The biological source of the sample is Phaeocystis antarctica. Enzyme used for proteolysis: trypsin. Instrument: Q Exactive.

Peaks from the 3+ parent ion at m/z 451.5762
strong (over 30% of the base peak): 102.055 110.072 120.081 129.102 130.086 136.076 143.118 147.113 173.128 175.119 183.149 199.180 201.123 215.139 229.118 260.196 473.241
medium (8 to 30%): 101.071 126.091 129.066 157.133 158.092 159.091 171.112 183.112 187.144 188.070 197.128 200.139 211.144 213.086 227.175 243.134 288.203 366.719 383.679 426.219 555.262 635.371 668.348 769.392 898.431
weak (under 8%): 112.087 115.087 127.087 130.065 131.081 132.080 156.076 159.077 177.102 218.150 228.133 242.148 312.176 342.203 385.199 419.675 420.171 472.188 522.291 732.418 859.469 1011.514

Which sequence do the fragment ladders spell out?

With m/z 451.5762 and charge 3+, the precursor has a neutral mass of 1351.707 Da.

y series, C-terminal residue first, counted from water plus a proton (19.018):
y1 175.119: +156.101 = R
y2 312.176: +137.057 = H
y3 426.219: +114.043 = N
y4 555.262: +129.043 = E
y5 668.348: +113.086 = L/I
y6 769.392: +101.044 = T
y7 898.431: +129.039 = E
y8 1011.514: +113.083 = L/I
Step from the last y ion to MH+: 341.20 = residues left unassigned

Reading the b ions from the N-terminus, with a proton (1.007) as the start:
b2 229.118: +228.111 = a gap that may be D + L/I, or E + V, or M + P (this step gives no order)
b3 342.203: +113.085 = L/I

Partial sequence: (228.111 Da)LLETLENHR. Each L may be isoleucine.

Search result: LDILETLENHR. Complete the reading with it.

228.111 = LD (calculated 228.111)
The peptide's calculated mass is 1351.710 Da.

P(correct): 99%
Annotation:
m/z 102.055: imm. E
m/z 110.072: imm. H
m/z 112.087: imm. R-NH3
m/z 158.092: y1-NH3
m/z 175.119: y1
m/z 201.123: a2
m/z 229.118: b2
m/z 312.176: y2
m/z 342.203: b3
m/z 385.199: y6^2+
m/z 426.219: y3
m/z 555.262: y4
m/z 668.348: y5
m/z 769.392: y6
m/z 898.431: y7
m/z 1011.514: y8